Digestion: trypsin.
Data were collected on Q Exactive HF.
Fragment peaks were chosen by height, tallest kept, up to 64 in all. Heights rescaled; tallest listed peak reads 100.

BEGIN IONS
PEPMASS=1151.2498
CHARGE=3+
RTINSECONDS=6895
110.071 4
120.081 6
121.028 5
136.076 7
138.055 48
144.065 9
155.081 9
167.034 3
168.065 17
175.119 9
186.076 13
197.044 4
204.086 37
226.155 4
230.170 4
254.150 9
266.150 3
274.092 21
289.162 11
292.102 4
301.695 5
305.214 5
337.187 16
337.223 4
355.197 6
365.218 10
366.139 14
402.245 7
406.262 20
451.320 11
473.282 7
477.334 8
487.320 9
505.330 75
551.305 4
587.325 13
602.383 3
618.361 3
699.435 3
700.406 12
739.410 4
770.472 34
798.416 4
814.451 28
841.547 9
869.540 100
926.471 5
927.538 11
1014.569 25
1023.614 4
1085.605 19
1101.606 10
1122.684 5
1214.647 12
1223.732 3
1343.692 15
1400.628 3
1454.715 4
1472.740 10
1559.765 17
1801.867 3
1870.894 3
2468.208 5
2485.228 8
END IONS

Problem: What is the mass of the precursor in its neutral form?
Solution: From (m/z − 1.00728) × 3 we get 3450.728 Da.

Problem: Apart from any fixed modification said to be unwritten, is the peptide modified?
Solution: Yes. To report: a TMTpro tag on the N-terminus and phosphorylation on S13.

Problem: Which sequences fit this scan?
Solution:
1. (tmtpro)-TVPPAVPGVTFLS(ph)GGQSEEEASLNLNAINR (fairly high)

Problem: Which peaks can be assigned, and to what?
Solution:
mz,ion
120.081,Imm-F
155.081,internal-PG
175.119,y1
254.150,internal-VPG
266.150,internal-PPA
289.162,y2
305.214,cleaved tag
355.197,internal-PGVT
365.218,internal-VPPA
402.245,y3
406.262,b1
473.282,y4
477.334,a2
487.320,b2-H2O
505.330,b2
587.325,y5
602.383,b3
699.435,b4
700.406,y6
770.472,b5
814.451,y7
841.547,a6
869.540,b6
927.538,y8
1014.569,y9
1023.614,b8
1085.605,y10
1122.684,b9
1214.647,y11
1223.732,b10
1343.692,y12
1454.715,y13-H2O
1472.740,y13
1559.765,y14
1801.867,y17
1870.894,y18-H3PO4
2485.228,y24-H3PO4

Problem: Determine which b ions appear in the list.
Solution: b1, b2, b3, b4, b5, b6, b8, b9 and b10.

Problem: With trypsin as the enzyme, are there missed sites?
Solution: The peptide contains none.

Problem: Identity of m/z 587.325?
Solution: m/z 587.325 is y5: the last 5 residues (NAINR), charge 1+.